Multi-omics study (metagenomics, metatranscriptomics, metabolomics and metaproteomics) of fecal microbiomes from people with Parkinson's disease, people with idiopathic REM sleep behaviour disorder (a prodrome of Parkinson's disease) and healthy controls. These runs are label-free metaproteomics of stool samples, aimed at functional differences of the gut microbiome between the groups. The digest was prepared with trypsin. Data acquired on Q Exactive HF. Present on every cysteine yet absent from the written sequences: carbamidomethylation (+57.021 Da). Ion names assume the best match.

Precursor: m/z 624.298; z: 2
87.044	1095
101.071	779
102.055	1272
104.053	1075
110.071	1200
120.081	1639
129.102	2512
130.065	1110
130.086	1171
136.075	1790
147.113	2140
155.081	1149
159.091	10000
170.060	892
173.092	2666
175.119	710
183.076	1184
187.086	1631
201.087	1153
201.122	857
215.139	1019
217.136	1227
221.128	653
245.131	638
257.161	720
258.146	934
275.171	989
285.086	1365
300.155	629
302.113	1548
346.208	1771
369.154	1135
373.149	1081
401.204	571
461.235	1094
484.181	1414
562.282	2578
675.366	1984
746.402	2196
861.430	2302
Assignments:
* 147.11 = y1 +K
* 275.17 = y2 +Q
* 346.21 = y3 +A
* 461.24 = y4 +D
* 562.28 = y5 +T
* 675.37 = y6 +L
* 746.40 = y7 +A
* 861.43 = y8 +D
* 201.09 = b2 +EA
* 129.10 = y1-H2O
* 130.09 = y1-NH3
* 257.16 = y2-H2O
* 258.15 = y2-NH3
* 183.08 = b2-H2O
* 369.15 = b3-H2O
* 484.18 = b4-H2O
* 102.06 = a1
* 173.09 = a2
* 215.14 = internal-LT
* 300.16 = internal-DAL
* 302.11 = internal-WD
* 373.15 = internal-AWD
* 401.20 = internal-DALT
* 101.07 = imm Q
* 159.09 = imm W
Likeliest peptide: EAWDALTDAQK
Estimated confidence: 99%
Alternatives: -
PTMs: none | Formula: C54H82N14O20 | Theoretical neutral mass: 1246.5830 Da | Matched intensity: 72% | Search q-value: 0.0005 | Neutral mass: 1246.581 Da | Order not fixed by the main ion series: E1-A2